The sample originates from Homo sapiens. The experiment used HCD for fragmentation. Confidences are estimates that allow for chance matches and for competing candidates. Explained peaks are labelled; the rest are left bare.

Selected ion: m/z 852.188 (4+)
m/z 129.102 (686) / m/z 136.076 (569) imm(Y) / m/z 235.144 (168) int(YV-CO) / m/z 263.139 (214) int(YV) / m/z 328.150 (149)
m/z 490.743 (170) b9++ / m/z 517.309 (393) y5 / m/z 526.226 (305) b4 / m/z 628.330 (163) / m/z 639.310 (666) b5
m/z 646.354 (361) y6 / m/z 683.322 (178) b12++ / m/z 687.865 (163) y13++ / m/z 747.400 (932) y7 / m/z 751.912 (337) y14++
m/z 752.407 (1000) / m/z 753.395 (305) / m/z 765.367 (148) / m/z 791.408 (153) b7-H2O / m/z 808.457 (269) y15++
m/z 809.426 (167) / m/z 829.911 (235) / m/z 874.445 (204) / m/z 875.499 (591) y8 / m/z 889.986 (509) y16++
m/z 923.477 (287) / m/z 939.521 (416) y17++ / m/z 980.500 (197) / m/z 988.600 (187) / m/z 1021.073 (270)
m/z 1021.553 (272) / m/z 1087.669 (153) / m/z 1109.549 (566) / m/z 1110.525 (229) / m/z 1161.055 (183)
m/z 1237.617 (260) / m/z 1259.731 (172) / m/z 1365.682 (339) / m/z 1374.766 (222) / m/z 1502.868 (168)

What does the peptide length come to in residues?
It contains 30 residues.

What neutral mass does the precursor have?
3404.723 Da; that is (m/z − 1.00728) times 4.

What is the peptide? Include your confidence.
(pyro)-QREEIIGNGEQQYVYLKDGDVIKTEGATLR (0.99)

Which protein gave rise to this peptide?
Endoribonuclease LACTB2 (LACTB2, Q53H82), residues 109 to 138.

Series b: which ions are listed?
b4, b5, b9 and b12.

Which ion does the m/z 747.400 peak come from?
You are looking at y7 at m/z 747.400, which corresponds to the last 7 residues (TEGATLR), charge 1+.